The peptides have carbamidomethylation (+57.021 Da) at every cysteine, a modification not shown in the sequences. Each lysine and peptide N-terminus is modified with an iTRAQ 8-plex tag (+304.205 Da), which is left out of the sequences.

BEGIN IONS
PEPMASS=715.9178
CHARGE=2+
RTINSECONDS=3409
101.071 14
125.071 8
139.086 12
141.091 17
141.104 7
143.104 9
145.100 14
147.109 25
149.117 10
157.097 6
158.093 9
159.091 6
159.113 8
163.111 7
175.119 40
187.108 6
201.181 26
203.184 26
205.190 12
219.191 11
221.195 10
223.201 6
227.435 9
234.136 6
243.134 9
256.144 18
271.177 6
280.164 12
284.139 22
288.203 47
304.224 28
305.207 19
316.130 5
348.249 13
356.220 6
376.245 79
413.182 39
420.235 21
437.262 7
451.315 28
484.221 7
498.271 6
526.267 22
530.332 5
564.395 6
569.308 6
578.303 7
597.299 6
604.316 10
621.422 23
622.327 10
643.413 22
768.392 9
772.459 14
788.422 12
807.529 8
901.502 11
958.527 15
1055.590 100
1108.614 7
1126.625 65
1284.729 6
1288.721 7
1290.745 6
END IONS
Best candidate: APWELLELR
Certainty: 0.99
Competing matches: none close
Mods: only the fixed ones; Theoretical neutral mass: 1429.8236 Da; Mass error: -1.8 ppm; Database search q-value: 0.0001; From protein: Tyrosine--tRNA ligase (YARS1, A0A452EL91); Position in protein: 85-93; Species: Capra hircus; Observed mass: 1429.821 Da
Peak assignments: 158.093 [y1-NH3]; 159.091 [imm. W]; 175.119 [y1]; 271.177 [y2-NH3]; 288.203 [y2]; 348.249 [a1]; 356.220 [int ELL]; 376.245 [b1]; 413.182 [int PWE]; 526.267 [int PWEL]; 530.332 [y4]; 643.413 [y5]; 768.392 [int PWELLE]; 772.459 [y6]; 788.422 [b4]; 901.502 [b5]; 958.527 [y7]; 1055.590 [y8]

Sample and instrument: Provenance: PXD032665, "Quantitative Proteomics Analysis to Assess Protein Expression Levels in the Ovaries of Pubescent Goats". Biological source: Capra hircus. Conditions of this sample: strain: Anhui white goat; material: ovary; itraq mix: prepubertal and pubertal ovaries. Proteins were proteolysed with trypsin. Instrument used: Q Exactive HF.